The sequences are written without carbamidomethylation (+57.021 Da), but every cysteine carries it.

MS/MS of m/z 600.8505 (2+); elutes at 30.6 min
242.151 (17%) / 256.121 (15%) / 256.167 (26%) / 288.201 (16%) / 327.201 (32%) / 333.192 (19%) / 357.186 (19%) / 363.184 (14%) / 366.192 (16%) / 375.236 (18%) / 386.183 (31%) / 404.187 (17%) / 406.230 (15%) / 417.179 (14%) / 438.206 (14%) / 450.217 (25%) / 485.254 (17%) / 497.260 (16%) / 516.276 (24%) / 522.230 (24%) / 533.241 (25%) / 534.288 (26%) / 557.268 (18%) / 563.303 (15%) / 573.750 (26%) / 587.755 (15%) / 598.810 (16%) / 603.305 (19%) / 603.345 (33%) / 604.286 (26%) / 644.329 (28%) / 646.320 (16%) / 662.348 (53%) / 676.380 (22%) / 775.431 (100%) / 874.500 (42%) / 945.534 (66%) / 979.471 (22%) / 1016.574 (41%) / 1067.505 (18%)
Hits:
- ALAAVIQQASTK - 99%
Chemical formula: C52H93N15O17
Calculated mass: 1199.6874 Da
Precursor mass error: -0.8 ppm
Cleavages seen: 7 of 11
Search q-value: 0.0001
Measured neutral mass: 1199.686 Da
Fragment ions:
mz,ion
775.431,y7
945.534,y9
662.348,y6
874.500,y8
1016.574,y10
327.201,b4
256.167,b3
534.288,y5
516.276,y5-H2O
242.151,int. IQ
406.230,y4

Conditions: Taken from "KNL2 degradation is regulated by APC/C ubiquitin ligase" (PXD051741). Source organism: Arabidopsis thaliana. Sample conditions: extract: IgG bead affinity purification, in-gel tryptic digest. Proteins were cut into peptides with trypsin. Which instrument? maXis.